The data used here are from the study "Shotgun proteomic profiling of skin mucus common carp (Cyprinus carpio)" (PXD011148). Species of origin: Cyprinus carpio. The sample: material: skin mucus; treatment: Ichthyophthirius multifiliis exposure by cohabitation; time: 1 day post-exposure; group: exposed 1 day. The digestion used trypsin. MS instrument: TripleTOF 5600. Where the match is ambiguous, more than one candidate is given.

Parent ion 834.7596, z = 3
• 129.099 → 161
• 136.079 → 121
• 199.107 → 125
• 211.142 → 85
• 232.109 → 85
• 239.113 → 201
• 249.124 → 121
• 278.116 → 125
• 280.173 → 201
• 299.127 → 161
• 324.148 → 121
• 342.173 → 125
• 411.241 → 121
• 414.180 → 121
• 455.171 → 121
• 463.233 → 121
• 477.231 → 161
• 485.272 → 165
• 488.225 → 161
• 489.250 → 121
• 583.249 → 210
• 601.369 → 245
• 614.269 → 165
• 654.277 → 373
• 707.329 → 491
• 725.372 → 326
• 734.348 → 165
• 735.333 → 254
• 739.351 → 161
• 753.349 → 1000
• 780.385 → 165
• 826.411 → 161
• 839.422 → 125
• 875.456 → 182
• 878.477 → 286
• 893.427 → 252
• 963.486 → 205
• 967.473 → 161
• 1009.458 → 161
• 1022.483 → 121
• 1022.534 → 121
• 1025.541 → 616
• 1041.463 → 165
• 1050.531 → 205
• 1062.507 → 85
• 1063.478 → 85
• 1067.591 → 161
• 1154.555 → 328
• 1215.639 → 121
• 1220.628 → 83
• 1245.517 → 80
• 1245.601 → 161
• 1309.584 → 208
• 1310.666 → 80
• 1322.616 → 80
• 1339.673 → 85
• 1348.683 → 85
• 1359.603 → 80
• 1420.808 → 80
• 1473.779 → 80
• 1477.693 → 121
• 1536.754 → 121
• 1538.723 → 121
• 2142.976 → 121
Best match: THTQDAVPLSLGQEFGGYVQQVK - very high
Modified residues: none
Precursor error: +0.8 ppm
Bonds covered: 12 of 22
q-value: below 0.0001
Residues the ladder does not order: T1-H2, T3-D5, P8-L9, G16-Y18, V19-K23
Fragment ions: y5 (601.369), y8 (878.477), y9 (1025.541), y12 (1339.673), y16(2+) (875.456), b2 (239.113), b5 (583.249), b6 (654.277), b7 (753.349), b9 (963.486), b10 (1050.531), b12 (1220.628), b13 (1348.683), y4-17 (485.272), y12-17 (1322.616), b7-18 (735.333)